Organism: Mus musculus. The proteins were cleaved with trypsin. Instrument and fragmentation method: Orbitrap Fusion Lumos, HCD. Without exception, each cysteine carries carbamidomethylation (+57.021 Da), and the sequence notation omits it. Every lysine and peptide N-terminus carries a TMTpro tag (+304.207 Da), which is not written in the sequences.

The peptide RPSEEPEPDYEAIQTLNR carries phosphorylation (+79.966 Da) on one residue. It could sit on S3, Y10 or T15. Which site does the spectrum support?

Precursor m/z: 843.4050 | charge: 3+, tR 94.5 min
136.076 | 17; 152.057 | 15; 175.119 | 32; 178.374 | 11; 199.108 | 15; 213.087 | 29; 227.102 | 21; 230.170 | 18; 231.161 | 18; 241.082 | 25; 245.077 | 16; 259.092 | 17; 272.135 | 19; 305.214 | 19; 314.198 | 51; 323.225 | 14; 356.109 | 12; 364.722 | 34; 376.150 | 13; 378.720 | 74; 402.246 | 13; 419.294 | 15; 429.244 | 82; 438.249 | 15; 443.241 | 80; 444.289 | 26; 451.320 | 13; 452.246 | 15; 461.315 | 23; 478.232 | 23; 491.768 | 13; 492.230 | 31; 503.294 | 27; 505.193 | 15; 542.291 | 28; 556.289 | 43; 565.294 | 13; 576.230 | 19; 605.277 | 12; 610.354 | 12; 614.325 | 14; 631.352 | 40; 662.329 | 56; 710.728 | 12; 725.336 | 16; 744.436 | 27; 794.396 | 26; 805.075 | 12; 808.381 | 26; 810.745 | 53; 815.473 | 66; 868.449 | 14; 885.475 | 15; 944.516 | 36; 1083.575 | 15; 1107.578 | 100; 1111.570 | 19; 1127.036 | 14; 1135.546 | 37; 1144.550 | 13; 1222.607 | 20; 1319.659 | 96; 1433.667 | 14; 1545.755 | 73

Modified at S3: RPS(+79.97)EEPEPDYEAIQTLNR. The ion evidence from y9 at 1107.578, y11 at 1319.659 and y13 at 1545.755 matches a modified S3 and not a modification on Y10. What is seen for y9 at 1107.578, y11 at 1319.659 and y13 at 1545.755 fits S3 and does not fit T15.

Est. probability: 0.99
Labelled peaks: y9 (1107.578) | y11 (1319.659) | b5-H3PO4^2+ (443.241) | b4-H3PO4^2+ (378.720) | y13 (1545.755) | y7 (815.473) | b9-H3PO4^2+ (662.329) | prec-H3PO4^3+ (810.745) | b3-H3PO4^2+ (314.198) | b7-H3PO4^2+ (556.289) | y5 (631.352) | y8 (944.516) | y1 (175.119) | b5^2+ (492.230) | internal PD (213.087) | y6 (744.436) | y4 (503.294) | b11-H3PO4^2+ (808.381) | internal EE-H2O (241.082) | b1 (461.315) | internal EP (227.102) | y10 (1222.607) | internal PDYEA (576.230) | b7-H3PO4 (1111.570) | tag ion (305.214) | y2-NH3 (272.135) | b1^2+ (231.161) | imm. Y (136.076) | internal EE (259.092) | b5-H3PO4 (885.475) | internal EPDY (505.193) | internal EP-CO (199.108) | y5-NH3 (614.325) | b6-H3PO4^2+ (491.768) | y3 (402.246) | internal PDY (376.150) | b7^2+ (605.277)